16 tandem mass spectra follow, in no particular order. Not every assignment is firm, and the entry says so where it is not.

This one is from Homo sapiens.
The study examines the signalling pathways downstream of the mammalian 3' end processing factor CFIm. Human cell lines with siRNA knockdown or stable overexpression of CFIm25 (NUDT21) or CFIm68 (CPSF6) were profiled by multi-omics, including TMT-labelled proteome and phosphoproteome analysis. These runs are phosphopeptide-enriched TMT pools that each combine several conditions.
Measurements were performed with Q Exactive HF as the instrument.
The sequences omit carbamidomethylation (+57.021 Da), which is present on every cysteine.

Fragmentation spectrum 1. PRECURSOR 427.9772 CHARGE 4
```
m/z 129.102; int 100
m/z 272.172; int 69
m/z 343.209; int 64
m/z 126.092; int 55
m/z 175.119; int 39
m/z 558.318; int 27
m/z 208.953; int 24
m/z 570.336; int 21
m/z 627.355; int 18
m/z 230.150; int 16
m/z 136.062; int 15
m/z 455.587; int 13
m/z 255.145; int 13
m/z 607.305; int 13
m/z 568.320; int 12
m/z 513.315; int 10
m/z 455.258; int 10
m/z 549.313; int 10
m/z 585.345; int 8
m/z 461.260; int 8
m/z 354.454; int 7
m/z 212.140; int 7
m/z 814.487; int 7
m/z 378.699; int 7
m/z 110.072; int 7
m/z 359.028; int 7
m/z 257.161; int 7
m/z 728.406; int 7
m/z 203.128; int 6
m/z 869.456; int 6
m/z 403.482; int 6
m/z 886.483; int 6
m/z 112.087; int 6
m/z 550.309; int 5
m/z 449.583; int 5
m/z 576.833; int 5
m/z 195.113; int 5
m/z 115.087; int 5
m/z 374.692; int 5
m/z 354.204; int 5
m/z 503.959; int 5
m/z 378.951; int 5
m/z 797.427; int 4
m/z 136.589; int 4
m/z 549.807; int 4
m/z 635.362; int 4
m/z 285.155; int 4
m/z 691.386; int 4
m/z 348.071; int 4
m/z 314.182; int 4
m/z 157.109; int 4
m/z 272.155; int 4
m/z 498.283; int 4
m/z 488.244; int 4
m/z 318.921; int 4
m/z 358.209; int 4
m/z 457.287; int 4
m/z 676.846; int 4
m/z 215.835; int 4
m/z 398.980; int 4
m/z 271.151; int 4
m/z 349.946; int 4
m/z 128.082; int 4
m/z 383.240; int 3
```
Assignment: no peptide assigned

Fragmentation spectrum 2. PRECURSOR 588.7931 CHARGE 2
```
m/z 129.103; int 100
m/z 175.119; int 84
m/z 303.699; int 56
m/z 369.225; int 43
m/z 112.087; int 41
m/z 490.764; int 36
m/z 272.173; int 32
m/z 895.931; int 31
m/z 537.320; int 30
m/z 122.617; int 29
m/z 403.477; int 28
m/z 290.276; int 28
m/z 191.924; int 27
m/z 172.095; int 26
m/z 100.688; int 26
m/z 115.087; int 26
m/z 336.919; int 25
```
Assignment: no confident match

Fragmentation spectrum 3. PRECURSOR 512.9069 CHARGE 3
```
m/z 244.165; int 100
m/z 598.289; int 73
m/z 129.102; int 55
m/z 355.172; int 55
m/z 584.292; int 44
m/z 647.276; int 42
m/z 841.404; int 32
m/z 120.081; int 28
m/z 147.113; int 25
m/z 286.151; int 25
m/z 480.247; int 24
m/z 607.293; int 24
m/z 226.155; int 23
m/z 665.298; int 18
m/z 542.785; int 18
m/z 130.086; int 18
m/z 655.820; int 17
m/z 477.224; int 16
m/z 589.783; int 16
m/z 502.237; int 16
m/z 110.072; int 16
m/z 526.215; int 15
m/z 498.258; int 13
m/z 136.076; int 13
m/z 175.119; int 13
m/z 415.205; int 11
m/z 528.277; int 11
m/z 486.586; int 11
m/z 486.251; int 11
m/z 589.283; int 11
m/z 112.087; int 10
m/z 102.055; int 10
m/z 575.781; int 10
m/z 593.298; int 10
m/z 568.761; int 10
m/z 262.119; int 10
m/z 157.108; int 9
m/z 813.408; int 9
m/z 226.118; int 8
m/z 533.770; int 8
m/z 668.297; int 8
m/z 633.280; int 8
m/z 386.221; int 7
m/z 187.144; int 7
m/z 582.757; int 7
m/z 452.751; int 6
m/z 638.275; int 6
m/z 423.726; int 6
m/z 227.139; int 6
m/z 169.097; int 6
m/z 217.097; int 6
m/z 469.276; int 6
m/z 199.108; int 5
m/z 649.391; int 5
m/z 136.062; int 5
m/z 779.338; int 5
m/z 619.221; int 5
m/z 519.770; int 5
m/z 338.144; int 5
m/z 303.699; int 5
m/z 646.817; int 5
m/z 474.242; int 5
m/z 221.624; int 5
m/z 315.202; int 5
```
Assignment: RES(ph)PSEERLEPK, 0.99
Molecular formula: C60H102N19O26P
Fragment annotation:
147.113,y1
244.165,y2
386.221,y6 2+
542.785,y9 2+
286.151,b2
526.215,b8 2+
582.757,b9 2+
647.276,b10 2+
129.102,y1-H2O
130.086,y1-NH3
226.155,y2-H2O
227.139,y2-NH3
355.172,b3-H3PO4
619.221,b5-H2O
668.297,b6-H3PO4
477.224,b8-H3PO4 2+
533.770,b9-H3PO4 2+
598.289,b10-H3PO4 2+
638.275,b10-H2O 2+
646.817,b11-H3PO4 2+
480.247,prec-H3PO4 3+
528.277,int. EERL
102.055,imm(E)
112.087,imm(R-NH3)

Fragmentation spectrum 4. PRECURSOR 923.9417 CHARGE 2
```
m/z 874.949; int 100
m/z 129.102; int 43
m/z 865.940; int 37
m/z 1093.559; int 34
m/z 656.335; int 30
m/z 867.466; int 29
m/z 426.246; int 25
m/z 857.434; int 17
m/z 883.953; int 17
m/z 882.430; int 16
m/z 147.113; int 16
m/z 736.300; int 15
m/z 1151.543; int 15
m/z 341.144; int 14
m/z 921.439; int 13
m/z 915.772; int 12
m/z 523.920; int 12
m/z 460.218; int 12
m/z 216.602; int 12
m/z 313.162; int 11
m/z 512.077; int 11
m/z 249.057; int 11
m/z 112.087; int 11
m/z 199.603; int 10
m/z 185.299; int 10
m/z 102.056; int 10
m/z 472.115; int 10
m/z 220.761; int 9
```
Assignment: unknown

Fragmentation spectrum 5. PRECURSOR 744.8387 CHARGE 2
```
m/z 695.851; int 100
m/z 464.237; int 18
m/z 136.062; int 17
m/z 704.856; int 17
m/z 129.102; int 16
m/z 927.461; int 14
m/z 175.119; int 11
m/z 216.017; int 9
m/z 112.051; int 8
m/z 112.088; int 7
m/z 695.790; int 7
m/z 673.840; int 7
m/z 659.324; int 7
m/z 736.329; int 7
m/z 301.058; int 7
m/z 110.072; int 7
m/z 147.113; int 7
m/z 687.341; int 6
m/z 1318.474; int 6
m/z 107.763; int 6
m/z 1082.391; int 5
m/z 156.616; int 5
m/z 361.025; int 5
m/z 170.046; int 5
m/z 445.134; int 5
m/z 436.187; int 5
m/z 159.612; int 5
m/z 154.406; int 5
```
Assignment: no reliable match

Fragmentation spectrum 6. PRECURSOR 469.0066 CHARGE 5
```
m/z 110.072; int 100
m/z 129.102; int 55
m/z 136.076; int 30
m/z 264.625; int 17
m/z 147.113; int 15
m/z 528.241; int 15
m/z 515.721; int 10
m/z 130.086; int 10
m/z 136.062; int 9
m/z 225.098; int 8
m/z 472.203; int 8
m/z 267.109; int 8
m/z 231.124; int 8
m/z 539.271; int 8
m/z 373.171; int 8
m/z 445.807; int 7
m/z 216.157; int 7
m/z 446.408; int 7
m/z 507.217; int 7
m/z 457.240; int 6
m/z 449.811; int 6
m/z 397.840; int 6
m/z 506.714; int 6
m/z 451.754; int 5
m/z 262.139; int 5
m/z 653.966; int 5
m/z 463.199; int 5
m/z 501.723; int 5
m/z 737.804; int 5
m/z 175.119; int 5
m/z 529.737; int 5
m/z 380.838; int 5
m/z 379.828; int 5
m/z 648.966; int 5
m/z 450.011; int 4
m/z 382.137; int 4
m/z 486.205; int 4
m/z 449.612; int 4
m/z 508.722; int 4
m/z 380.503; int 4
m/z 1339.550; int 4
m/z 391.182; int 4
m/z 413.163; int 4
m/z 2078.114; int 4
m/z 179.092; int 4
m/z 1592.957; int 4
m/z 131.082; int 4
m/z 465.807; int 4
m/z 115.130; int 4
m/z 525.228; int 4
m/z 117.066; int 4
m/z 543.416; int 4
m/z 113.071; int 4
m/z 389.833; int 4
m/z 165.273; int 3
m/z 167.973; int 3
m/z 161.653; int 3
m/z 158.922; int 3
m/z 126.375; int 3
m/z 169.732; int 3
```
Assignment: unknown

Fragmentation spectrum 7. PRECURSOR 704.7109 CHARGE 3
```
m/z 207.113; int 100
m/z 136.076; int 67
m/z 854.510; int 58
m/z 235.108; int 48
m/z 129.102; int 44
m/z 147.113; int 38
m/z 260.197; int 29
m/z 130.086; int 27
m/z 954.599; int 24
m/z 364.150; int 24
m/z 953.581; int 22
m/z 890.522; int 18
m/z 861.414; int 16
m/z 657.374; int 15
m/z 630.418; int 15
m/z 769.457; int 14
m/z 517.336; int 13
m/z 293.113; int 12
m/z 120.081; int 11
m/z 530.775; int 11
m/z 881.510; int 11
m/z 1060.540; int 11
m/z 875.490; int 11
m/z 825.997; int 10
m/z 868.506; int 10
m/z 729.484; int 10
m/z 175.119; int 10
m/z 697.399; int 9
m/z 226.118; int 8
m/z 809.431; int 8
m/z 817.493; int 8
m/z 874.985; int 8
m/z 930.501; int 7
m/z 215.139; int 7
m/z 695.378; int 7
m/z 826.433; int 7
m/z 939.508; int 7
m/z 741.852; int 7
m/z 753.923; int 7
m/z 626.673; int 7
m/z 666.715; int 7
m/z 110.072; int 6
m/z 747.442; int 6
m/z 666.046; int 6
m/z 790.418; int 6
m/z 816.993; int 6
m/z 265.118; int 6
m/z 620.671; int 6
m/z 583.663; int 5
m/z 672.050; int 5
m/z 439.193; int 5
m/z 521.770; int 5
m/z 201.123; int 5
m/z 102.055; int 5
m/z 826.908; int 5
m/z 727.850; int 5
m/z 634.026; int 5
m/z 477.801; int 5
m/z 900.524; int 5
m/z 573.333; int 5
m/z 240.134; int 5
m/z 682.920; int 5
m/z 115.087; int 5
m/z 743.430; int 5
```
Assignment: AYELEKRTS(ph)PQVLGSILK, 0.80 or AYELEKRT(ph)SPQVLGSILK, 0.15
Fragment annotation, taking the likeliest candidate:
147.113,y1
260.197,y2
517.336,y5
630.418,y6
729.484,y7
954.599,y9
477.801,y9 2+
753.923,y13 2+
874.985,y15 2+
583.663,y15 3+
939.508,y16 2+
626.673,y16 3+
235.108,b2
364.150,b3
741.852,b12 2+
826.908,b14 2+
129.102,y1-H2O
130.086,y1-NH3
769.457,y14-H3PO4 2+
809.431,y14-H2O 2+
825.997,y15-H3PO4 2+
890.522,y16-H3PO4 2+
930.501,y16-H2O 2+
1060.540,b9-H3PO4
530.775,b9-H3PO4 2+
861.414,b15-H2O 2+
207.113,a2
672.050,prec-H3PO4 3+
201.123,int. SI
226.118,int. PQ
265.118,int. YE-CO
293.113,int. YE
102.055,imm(E)
136.076,imm(Y)
875.490,y15 2+ 13C

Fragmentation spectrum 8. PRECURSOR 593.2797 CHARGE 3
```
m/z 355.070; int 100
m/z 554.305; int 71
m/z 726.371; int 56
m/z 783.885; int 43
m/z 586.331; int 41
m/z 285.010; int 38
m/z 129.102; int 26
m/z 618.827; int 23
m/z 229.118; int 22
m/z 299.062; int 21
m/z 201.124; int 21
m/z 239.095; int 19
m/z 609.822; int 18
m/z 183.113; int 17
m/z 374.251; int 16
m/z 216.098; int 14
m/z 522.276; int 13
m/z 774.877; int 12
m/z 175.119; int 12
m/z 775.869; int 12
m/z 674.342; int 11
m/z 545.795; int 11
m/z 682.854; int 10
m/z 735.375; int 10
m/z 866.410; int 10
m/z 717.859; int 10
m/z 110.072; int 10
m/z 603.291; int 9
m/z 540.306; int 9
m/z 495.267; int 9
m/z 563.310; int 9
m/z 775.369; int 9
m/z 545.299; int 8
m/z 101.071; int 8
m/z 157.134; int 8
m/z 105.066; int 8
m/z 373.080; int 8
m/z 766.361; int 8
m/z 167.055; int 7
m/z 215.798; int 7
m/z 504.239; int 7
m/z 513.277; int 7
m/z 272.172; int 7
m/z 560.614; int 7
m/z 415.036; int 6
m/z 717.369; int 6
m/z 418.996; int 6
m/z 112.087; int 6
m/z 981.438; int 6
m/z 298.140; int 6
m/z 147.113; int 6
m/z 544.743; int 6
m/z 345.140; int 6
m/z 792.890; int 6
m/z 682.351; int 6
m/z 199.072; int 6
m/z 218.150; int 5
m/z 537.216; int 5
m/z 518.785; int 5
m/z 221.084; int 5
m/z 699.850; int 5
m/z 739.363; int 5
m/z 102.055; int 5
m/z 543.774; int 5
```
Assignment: LDSQEPGRQT(ph)PDRKA, 0.99
Molecular formula: C69H117N24O29P
Fragment annotation:
218.150,y2
374.251,y3
586.331,y5
603.291,y10 2+
229.118,b2
554.305,y10-H3PO4 2+
618.827,y11-H3PO4 2+
682.854,y12-H3PO4 2+
726.371,y13-H3PO4 2+
766.361,y13-H2O 2+
783.885,y14-H3PO4 2+
298.140,b3-H2O
201.124,a2
345.140,int. SQE
101.071,imm(Q)
102.055,imm(E)
112.087,imm(R-NH3)

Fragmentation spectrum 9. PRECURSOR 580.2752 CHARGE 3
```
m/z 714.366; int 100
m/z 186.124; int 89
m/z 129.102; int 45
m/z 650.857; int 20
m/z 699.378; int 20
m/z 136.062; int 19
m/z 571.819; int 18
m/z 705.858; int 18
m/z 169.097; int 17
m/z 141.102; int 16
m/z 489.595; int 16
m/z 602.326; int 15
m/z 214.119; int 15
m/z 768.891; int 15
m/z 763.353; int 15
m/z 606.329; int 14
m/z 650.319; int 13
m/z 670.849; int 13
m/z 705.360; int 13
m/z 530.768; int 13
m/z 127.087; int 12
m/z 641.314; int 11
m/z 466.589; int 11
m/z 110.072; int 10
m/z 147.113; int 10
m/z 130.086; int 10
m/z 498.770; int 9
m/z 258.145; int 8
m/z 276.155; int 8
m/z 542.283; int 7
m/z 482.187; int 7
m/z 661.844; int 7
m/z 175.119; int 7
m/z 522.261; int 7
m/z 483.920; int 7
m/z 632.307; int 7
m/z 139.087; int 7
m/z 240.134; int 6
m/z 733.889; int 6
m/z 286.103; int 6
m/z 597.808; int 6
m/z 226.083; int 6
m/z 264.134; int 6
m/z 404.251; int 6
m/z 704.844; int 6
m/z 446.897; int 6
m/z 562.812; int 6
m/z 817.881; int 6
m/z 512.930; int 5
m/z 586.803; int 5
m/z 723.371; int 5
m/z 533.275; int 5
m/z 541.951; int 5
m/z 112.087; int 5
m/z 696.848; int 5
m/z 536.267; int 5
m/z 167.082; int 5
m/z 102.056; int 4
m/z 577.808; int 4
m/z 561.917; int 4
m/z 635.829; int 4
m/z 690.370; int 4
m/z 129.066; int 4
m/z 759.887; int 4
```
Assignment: NVSES(ph)PNRKNEKEK, 0.99
Molecular formula: C67H116N23O29P
Fragment annotation:
147.113,y1
276.155,y2
404.251,y3
571.819,y9 2+
763.353,y12 2+
214.119,b2
129.102,y1-H2O
130.086,y1-NH3
258.145,y2-H2O
562.812,y9-H2O 2+
606.329,y10-H3PO4 2+
670.849,y11-H3PO4 2+
714.366,y12-H3PO4 2+
186.124,a2
102.056,imm(E)
112.087,imm(R-NH3)

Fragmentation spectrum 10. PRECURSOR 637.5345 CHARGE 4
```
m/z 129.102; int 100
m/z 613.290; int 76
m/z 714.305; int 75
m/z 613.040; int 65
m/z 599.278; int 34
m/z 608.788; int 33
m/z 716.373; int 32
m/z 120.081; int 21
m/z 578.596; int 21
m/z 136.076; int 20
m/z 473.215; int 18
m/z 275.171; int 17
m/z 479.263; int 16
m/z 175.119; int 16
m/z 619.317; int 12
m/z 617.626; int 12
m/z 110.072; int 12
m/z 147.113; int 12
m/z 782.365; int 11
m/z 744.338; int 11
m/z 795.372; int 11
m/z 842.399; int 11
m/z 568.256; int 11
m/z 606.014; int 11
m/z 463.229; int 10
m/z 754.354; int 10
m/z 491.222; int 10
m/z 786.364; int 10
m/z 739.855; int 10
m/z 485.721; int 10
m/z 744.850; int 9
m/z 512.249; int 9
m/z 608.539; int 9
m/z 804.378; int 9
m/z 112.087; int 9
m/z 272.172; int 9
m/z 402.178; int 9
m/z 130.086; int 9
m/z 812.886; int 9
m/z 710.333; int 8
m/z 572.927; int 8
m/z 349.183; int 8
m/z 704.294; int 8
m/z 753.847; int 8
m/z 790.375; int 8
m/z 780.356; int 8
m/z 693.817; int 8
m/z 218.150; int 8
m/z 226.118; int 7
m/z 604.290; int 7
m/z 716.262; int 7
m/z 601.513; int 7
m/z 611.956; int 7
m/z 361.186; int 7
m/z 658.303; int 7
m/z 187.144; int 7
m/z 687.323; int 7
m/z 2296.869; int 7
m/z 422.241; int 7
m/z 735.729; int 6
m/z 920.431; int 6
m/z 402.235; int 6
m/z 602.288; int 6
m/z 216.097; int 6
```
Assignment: no peptide assigned

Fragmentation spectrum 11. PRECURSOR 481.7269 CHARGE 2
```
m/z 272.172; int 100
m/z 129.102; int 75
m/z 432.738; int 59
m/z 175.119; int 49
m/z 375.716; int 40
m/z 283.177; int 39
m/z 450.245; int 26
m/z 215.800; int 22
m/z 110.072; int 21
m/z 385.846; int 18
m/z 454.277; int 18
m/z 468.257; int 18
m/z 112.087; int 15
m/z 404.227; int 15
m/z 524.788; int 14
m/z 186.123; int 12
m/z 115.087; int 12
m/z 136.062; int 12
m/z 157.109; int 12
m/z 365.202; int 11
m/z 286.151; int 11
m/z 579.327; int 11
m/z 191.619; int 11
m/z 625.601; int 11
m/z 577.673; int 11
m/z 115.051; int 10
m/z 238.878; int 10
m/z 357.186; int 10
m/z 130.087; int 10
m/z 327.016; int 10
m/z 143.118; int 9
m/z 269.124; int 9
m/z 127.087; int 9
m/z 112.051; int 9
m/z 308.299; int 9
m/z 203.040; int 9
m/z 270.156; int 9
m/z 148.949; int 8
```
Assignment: no peptide assigned

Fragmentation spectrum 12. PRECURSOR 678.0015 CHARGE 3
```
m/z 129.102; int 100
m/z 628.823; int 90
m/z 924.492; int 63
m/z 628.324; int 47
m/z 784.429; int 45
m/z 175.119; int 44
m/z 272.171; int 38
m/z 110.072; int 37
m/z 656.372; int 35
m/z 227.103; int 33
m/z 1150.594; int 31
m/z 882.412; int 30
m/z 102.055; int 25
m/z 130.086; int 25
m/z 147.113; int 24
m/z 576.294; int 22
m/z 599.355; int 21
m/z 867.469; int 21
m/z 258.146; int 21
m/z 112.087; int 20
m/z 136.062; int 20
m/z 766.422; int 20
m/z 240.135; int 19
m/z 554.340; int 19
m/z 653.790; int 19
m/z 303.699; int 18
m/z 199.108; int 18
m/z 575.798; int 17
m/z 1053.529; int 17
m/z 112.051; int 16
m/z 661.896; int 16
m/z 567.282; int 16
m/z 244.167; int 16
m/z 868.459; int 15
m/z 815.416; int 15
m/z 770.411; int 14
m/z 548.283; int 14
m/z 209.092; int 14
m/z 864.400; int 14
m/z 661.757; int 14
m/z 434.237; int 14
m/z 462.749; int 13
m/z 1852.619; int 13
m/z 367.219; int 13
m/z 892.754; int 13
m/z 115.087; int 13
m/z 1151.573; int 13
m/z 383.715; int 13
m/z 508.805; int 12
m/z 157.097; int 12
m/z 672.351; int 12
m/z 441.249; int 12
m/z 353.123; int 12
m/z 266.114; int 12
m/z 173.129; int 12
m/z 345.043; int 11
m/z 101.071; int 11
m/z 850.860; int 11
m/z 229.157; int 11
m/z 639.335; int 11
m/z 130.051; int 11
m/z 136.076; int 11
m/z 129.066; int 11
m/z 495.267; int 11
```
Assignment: KRSS(ph)ITEPEGPNGPNIQK, 0.50 or KRS(ph)SITEPEGPNGPNIQK, 0.45
Fragment annotation, taking the likeliest candidate:
147.113,y1
599.355,y5
656.372,y6
770.411,y7
867.469,y8
434.237,y8 2+
924.492,y9
462.749,y9 2+
1053.529,y10
1150.594,y11
575.798,y11 2+
882.412,b7
129.102,y1-H2O
130.086,y1-NH3
258.146,y2-NH3
567.282,y11-NH3 2+
554.340,b5-H3PO4
784.429,b7-H3PO4
864.400,b7-H2O
101.071,imm(Q)
102.055,imm(E)
112.087,imm(R-NH3)
576.294,y11 2+ 13C
868.459,y8 13C

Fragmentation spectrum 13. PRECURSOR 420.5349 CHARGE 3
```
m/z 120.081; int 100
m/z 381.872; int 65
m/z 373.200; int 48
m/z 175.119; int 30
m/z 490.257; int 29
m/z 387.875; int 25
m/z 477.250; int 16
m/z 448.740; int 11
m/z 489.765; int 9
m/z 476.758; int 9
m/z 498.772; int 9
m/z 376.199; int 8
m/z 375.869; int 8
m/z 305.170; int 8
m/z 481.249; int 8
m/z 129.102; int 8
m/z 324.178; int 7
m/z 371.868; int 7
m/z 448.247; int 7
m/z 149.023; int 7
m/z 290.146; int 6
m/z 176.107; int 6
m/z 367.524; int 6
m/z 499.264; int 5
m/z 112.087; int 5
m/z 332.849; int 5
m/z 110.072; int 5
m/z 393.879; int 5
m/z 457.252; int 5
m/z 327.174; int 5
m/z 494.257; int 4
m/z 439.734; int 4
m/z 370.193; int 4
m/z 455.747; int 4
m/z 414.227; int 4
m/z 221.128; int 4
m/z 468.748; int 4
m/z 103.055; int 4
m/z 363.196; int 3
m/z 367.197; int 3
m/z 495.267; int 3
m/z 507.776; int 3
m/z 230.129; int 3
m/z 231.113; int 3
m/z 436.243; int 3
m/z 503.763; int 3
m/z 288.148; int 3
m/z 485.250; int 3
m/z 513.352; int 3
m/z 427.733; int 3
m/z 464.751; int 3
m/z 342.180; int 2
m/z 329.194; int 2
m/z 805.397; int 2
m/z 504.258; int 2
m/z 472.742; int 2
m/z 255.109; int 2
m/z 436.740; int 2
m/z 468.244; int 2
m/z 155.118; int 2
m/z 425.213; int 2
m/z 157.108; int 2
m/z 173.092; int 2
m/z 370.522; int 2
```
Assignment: FTS(ph)IRREDR, 0.75 or FT(ph)SIRREDR, 0.25
Fragment annotation, taking the likeliest candidate:
175.119,y1
290.146,y2
288.148,y4 2+
157.108,y1-H2O
414.227,y6-NH3 2+
457.252,y7-H3PO4 2+
507.776,y8-H3PO4 2+
231.113,b2-H2O
436.740,b7-H3PO4 2+
494.257,b8-H3PO4 2+
221.128,a2
387.875,prec-H3PO4 3+
112.087,imm(R-NH3)
120.081,imm(F)

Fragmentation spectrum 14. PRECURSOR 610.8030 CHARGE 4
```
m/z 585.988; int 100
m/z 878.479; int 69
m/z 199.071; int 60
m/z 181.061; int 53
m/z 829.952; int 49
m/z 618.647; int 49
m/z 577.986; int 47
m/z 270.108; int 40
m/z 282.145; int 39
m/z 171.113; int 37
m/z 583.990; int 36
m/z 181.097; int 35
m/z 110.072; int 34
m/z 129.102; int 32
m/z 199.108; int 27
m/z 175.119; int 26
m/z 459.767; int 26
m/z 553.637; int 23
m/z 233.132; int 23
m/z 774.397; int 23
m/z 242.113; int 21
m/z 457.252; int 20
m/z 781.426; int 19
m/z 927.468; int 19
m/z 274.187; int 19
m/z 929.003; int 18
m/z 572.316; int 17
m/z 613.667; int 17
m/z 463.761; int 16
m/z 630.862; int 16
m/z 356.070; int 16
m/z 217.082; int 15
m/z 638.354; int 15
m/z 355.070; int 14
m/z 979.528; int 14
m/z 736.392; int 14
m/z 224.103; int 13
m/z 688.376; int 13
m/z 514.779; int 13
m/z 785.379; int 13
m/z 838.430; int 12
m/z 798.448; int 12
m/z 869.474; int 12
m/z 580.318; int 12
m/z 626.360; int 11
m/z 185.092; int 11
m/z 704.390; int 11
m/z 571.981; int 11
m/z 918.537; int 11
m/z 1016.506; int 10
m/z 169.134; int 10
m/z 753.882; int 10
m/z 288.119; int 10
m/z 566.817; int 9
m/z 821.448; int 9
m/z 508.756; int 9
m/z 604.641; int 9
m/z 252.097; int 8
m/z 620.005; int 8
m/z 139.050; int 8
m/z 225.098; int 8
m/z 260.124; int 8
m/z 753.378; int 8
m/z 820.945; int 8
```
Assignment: (ac)-SSAPTTPPSVDKVDGFSRKS(ph)VR, 0.60 or (ac)-SSAPTTPPSVDKVDGFS(ph)RKSVR, 0.40
Fragment annotation, taking the likeliest candidate:
175.119,y1
274.187,y2
1016.506,y8
508.756,y8 2+
927.468,y16 2+
618.647,y16 3+
217.082,b2
288.119,b3
459.767,y8-H3PO4 2+
566.817,y10-H3PO4 2+
630.862,y11-H3PO4 2+
688.376,y12-H3PO4 2+
781.426,y14-H3PO4 2+
829.952,y15-H3PO4 2+
878.479,y16-H3PO4 2+
929.003,y17-H3PO4 2+
979.528,y18-H3PO4 2+
199.071,b2-H2O
270.108,b3-H2O
260.124,a3
282.145,int. PPS
626.360,int. PSVDKV

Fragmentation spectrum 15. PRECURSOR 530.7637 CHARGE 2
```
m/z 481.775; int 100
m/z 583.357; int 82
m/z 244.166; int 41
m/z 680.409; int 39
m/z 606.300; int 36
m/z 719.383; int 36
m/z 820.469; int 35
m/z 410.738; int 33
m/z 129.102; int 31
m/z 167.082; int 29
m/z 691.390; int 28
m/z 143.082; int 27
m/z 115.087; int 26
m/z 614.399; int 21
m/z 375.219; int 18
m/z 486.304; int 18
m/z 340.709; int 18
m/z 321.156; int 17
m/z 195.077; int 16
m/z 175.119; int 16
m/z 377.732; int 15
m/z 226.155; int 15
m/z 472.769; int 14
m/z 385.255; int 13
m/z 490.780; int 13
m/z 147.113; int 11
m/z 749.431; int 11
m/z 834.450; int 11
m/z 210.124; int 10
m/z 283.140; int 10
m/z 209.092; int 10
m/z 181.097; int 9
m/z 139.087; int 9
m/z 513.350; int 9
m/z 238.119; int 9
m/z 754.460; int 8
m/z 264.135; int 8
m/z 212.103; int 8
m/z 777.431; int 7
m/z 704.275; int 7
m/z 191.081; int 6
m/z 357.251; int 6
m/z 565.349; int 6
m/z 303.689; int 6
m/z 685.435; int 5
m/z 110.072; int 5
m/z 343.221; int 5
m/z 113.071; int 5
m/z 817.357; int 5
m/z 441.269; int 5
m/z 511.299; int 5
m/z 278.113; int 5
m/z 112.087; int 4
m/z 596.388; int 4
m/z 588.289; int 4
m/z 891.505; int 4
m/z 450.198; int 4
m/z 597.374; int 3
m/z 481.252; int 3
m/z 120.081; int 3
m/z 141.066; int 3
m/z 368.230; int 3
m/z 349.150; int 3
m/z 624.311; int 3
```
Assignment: AAAIS(ph)PPTPR, 0.95
Molecular formula: C43H74N13O16P
Fragment annotation:
175.119,y1
143.082,b2
749.431,y7-H3PO4
375.219,y7-H3PO4 2+
820.469,y8-H3PO4
410.738,y8-H3PO4 2+
891.505,y9-H3PO4
691.390,b8-H3PO4
115.087,a2
481.775,prec-H3PO4 2+
112.087,imm(R-NH3)

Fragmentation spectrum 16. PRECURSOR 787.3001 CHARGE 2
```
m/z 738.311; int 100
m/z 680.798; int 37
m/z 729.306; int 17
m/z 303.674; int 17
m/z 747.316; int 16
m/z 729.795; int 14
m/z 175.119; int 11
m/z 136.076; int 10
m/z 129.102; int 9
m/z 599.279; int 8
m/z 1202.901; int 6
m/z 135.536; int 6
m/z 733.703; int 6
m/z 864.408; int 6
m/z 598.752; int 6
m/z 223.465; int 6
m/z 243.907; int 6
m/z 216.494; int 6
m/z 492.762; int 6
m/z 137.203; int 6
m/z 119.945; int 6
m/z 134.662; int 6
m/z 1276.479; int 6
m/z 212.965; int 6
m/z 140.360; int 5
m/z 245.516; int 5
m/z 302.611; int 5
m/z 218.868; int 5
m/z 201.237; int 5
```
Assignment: none found